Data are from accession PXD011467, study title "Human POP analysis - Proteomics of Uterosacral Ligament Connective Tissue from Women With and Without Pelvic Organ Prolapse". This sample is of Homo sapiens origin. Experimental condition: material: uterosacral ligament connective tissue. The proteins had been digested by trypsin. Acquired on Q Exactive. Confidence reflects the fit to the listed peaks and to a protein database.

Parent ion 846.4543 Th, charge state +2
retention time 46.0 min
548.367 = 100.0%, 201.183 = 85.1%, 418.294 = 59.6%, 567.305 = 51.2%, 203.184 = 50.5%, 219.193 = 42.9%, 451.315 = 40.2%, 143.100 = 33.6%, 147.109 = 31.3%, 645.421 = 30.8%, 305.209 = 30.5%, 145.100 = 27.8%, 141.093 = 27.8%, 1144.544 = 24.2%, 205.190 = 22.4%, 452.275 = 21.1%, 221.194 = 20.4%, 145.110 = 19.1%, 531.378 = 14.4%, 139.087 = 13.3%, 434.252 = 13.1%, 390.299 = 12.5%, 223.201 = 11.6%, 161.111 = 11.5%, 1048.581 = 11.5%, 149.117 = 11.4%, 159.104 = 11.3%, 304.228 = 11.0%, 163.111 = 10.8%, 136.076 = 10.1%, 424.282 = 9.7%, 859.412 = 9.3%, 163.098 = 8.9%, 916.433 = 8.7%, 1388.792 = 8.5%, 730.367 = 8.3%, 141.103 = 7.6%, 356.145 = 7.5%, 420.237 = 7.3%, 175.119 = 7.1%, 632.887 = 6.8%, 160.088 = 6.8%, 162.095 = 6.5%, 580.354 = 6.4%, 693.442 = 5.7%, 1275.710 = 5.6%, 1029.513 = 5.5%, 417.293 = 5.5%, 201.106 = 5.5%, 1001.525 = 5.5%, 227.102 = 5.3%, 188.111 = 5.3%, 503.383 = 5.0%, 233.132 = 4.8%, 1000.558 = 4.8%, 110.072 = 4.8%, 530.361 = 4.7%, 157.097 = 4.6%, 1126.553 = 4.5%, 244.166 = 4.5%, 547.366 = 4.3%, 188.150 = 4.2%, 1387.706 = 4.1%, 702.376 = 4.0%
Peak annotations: {"immonium Y": 136.08, "cleaved tag": 305.21, "a1": 424.28, "y1": 451.32, "b1": 452.28, "y2-H2O": 530.36, "y2": 548.37, "b2": 567.31, "a3": 702.38, "b3": 730.37, "b4": 859.41, "b5": 916.43, "a6": 1001.53, "b6": 1029.51, "b7": 1144.54}
Plausible peptides:
#1 (itraq8)-FDYEGLDPK(itraq8), firm
Mods: an iTRAQ 8-plex tag on the N-terminus and an iTRAQ 8-plex tag on K9 | Precursor error: -5.1 ppm | Share of listed intensity explained: 31% | Backbone bonds with an ion: 8 of 8 | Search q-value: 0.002 | Species: Homo sapiens | Order not fixed by the main ion series: none